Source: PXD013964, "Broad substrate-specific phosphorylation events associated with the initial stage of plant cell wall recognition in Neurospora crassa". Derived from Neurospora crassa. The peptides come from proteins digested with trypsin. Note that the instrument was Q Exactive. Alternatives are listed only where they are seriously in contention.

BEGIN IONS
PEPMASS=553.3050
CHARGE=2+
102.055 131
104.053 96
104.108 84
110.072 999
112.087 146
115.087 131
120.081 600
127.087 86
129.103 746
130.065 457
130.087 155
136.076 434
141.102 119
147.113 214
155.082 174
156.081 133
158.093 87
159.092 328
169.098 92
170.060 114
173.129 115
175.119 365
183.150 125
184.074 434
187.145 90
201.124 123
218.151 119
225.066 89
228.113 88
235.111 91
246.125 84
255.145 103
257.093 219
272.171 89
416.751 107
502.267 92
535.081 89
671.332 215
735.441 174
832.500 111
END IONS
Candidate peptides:
1. WSPGFSLLAK (90%)
Modifications: none | Chemical formula: C54H80N12O13 | Calculated monoisotopic mass: 1104.5968 Da | Precursor mass error: -1.2 ppm | Intensity explained: 35% | Bond coverage: 4 of 9 | Source protein: Cytochrome b-c1 complex subunit 2, mitochondrial (ucr-1, O60044) | Location: 301-310 | Taxon: Neurospora crassa | Observed mass: 1104.595 Da | Order not shown by the fragments: W1-S2, G4-L8
Assigned peaks: 129.103 [y1-H2O], 120.081 [imm F], 159.092 [imm W], 147.113 [y1], 735.441 [y7], 130.087 [y1-NH3], 201.124 [y2-NH3], 218.151 [y2], 832.500 [y8], 416.751 [y8²⁺], 502.267 [int PGFSL], 246.125 [a2]